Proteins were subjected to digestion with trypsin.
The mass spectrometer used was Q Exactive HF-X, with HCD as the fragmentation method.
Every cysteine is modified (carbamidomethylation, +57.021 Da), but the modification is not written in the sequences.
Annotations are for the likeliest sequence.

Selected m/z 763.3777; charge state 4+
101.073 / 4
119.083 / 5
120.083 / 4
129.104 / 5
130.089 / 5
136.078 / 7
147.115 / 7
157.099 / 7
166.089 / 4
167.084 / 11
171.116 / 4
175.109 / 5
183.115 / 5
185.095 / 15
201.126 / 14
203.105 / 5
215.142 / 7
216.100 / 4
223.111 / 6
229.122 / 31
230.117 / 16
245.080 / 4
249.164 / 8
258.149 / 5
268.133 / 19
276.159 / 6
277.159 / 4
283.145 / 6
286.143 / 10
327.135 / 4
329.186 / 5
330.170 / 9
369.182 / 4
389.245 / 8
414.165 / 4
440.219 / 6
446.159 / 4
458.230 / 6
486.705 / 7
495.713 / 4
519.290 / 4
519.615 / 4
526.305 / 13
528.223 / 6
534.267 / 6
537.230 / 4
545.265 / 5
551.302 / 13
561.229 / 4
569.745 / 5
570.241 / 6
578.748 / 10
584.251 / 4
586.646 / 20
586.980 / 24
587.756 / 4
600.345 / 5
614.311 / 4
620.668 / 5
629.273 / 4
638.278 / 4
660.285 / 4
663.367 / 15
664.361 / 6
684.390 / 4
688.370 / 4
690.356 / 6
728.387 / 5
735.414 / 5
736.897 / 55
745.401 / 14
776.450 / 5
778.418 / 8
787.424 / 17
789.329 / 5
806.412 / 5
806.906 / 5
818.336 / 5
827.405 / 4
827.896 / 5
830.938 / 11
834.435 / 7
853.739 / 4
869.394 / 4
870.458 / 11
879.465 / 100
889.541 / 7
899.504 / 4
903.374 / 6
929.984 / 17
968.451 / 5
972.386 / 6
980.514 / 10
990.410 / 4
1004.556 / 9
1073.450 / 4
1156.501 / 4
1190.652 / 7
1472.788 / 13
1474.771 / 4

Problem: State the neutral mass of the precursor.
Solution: It is 3049.482 Da, since (m/z − 1.00728) × 4 gives that value.

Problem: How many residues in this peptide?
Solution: It contains 27 residues.

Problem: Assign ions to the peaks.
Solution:
y1	147.12
y2	276.16
y3	389.25
y4	526.31
y5	663.37
y6	776.45
y7	889.54
y8	1004.56
y9	1190.65
y11++	688.37
y12	1472.79
y12++	736.90
y13++	787.42
y14++	830.94
y15++	879.47
y15+++	586.65
y16++	929.98
y17++	980.51
b2	229.12
b3	330.17
b4	458.23
b5	545.27
b7	789.33
b8	903.37
b9	990.41
y1-H2O	129.10
y1-NH3	130.09
y2-H2O	258.15
y12-NH3++	728.39
y13-H2O++	778.42
y15-H2O++	870.46
b4-H2O	440.22
b10-H2O	1073.45
a2	201.13
PS-CO internal	157.10
PS-H2O internal	167.08
TT-CO internal	175.11
PS internal	185.10
TT internal	203.11
QS internal	216.10
TQ internal	230.12
DE internal	245.08
TPS-H2O internal	268.13
PGQ internal	283.15
TPS internal	286.14
SDEN internal	446.16
PGQWD internal	584.25
Q immonium	101.07
y15+++ iso1	586.98

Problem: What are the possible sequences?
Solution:
  IDTQSDENSTTTPSTPGQWDLLHHLEK, probability 0.99

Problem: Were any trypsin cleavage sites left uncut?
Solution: It has none.

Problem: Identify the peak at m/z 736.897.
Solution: The m/z 736.897 peak is y12++, meaning the last 12 residues (PGQWDLLHHLEK), charge 2+.

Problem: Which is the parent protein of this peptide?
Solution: Peptidase T (pepT, A0A1D2LGF3, Brochothrix thermosphacta), residues 15 to 41.